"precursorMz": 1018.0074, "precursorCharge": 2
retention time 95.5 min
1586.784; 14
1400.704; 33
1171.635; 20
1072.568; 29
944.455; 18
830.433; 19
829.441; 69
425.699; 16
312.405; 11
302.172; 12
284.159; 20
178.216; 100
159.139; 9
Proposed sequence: TSIFWNDVKDPVSIEER - 0.90
PTMs: none
Elemental formula: C91H139N23O30
Explained intensity: 53%
Species: Homo sapiens
Measured neutral mass: 2034.000 Da
Stretches of unproven order: T1-I3, N6-D7, K9-D10, P11-R17
Fragment assignments:
829.441 → y7
1072.568 → y9
1171.635 → y10
1400.704 → y12
1586.784 → y13
302.172 → b3
284.159 → b3-18

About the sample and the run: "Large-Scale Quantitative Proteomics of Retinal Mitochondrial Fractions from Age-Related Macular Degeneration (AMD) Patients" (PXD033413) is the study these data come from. The sample was obtained from Homo sapiens. Experimental condition: material: retinal pigment epithelium, organelle-enriched fraction; clinical group: early AMD (Minnesota Grading System stage 2). Protease used: trypsin. MS/MS acquired on Orbitrap Fusion Lumos.